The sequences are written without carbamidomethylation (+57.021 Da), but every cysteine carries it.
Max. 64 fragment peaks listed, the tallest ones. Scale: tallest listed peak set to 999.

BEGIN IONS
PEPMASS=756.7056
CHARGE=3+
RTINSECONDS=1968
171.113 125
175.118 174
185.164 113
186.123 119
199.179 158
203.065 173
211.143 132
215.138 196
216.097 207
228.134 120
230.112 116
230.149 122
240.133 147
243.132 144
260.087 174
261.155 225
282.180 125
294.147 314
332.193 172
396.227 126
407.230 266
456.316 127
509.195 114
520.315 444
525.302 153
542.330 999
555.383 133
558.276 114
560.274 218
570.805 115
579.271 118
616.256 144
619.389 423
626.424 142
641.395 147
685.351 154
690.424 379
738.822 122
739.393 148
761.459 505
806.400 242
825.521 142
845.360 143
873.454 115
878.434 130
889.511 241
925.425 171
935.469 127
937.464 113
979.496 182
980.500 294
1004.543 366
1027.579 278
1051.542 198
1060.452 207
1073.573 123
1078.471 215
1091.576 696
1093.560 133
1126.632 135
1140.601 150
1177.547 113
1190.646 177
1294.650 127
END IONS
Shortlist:
  SDGTTTAGTASQVSDGAAAVLLM(+15.99)K 99%
Bonds covered: 12 of 23
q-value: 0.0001
Order taken from the database: S1-D2, T4-Q12, G16-A17, M23-K24
Matched peaks:
- 294.147: y2 +M(+15.99)K
- 407.230: y3 +L
- 520.315: y4 +L
- 619.389: y5 +V
- 690.424: y6 +A
- 761.459: y7 +A
- 889.511: y9 +GA
- 1004.543: y10 +D
- 1091.576: y11 +S
- 1190.646: y12 +V
- 203.065: b2 +SD
- 260.087: b3 +G
- 1078.471: b12
- 1177.547: b13 +V
- 230.149: y2-CH4SO
- 456.316: y4-CH4SO
- 555.383: y5-CH4SO
- 626.424: y6-CH4SO
- 825.521: y9-CH4SO
- 1027.579: y11-CH4SO
- 1073.573: y11-H2O
- 616.256: b7-H2O
- 845.360: b10-H2O
- 1060.452: b12-H2O
- 230.112: TAG internal

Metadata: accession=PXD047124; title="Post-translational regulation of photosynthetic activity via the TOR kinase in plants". Biological source: Nicotiana benthamiana. Conditions of this sample: material: leaf; treatment: biotin labelling; extract: streptavidin enrichment of biotinylated proteins. Enzyme: trypsin. These are HCD spectra acquired on Q Exactive.